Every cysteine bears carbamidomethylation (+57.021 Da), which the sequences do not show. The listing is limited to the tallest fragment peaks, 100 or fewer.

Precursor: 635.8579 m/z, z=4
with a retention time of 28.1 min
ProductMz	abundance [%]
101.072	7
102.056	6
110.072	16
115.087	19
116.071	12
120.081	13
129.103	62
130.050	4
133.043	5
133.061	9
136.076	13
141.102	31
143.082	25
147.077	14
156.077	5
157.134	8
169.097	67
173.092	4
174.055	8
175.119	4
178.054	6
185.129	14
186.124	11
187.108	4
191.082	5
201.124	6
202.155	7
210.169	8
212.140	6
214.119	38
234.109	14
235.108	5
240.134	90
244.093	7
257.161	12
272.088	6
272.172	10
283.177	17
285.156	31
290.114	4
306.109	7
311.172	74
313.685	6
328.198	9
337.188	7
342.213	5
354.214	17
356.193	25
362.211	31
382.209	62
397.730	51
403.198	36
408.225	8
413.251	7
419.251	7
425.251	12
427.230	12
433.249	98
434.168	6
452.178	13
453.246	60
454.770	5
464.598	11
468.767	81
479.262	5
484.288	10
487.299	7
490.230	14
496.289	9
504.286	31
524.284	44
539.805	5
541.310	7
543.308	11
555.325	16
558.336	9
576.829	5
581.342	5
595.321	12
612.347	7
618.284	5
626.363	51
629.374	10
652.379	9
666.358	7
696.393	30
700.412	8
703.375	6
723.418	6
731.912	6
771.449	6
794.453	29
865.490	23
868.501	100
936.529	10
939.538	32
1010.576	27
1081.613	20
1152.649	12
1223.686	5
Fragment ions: 175.119 y1 +R, 272.172 y2 +P, 487.299 y4 +SK, 558.336 y5 +A, 629.374 y6 +A, 700.412 y7 +A, 771.449 y8 +A, 868.501 y9 +P, 939.538 y10 +A, 1010.576 y11 +A, 1081.613 y12 +A, 541.310 y12^2+, 1152.649 y13 +A, 576.829 y13^2+, 1223.686 y14 +A, 612.347 y14^2+, 696.393 y16^2+ +PA, 464.598 y16^3+, 731.912 y17^2+ +A, 342.213 b4, 413.251 b5 +A, 484.288 b6 +A, 555.325 b7 +A, 626.363 b8 +A, 313.685 b8^2+, 723.418 b9 +P, 362.211 b9^2+, 794.453 b10 +A, 397.730 b10^2+, 865.490 b11 +A, 433.249 b11^2+, 936.529 b12 +A, 468.767 b12^2+, 504.286 b13^2+ +A, 539.805 b14^2+ +A, 115.087 internal-AA-CO, 141.102 internal-AP-CO, 143.082 internal-AA, 169.097 internal-AP, 214.119 internal-AAA, 240.134 internal-AAP, 285.156 internal-AAAA, 311.172 internal-AAAP, 382.209 internal-PAAAA, 453.246 internal-PAAAAA
Best candidate: KAAAAAAAPAAAAAAPAAAAAAPAAAASKPR, probability 99%
PTMs: none; Precursor mass error: +1.6 ppm; Explained intensity: 68%; Bonds covered: 25 of 30; Source protein: H15 domain-containing protein (BOX15_Mlig024387g1, A0A267FG29); Taxon: Macrostomum lignano; Measured neutral mass: 2539.402 Da; Order not shown by the fragments: K1-A4, P16-A17, S28-K29

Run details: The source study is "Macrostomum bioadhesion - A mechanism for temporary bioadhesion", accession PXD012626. This sample is of Macrostomum lignano origin. Experimental condition: strain: DV1; material: tail tissue; extract: deglycosylated. Protease for the digest: Lys-N. Instrument and fragmentation method: Q Exactive, HCD.